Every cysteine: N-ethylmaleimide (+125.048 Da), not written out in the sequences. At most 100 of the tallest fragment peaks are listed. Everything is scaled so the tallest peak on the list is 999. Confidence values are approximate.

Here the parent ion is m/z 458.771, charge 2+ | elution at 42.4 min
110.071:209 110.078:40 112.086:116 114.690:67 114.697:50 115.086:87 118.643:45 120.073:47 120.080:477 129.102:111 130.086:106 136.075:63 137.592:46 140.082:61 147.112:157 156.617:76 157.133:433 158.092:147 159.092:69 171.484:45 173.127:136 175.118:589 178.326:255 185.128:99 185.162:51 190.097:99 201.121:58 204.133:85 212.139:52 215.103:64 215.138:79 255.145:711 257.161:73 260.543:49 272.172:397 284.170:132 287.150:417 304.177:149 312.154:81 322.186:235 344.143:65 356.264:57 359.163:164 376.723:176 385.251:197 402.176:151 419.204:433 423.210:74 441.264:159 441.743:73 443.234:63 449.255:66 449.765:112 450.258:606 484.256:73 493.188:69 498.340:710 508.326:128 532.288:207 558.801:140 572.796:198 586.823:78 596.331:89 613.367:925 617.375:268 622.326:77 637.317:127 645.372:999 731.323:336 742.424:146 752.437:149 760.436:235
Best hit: FRDLLPR
How sure: very high, 98%
Other contenders: n/a
Monoisotopic mass: 915.5290 Da
Explained intensity: 58%
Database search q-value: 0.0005
Order not fixed by the main ion series: F1-R2
Fragment annotation:
imm(R-NH3) 112.086
imm(F) 120.080
y1-NH3 158.092
y1 175.118
y2-NH3 255.145
y2 272.172
b2-NH3 287.150
b2 304.177
y6-NH3^2 376.723
b3-NH3 402.176
b3 419.204
p-H2O^2 449.765
p-NH3^2 450.258
y4 498.340
b4 532.288
y5 613.367
a5 617.375
b5 645.372
b6 742.424
y6-NH3 752.437

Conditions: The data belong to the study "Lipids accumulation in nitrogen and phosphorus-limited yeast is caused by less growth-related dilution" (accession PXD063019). The study covers Yarrowia lipolytica and Rhodotorula toruloides. Experimental condition: strain: IFO0880; material: cells; method: label-free data-dependent acquisition, Orbitrap Fusion Lumos. Cleavage enzyme: trypsin. Fragmentation type: HCD.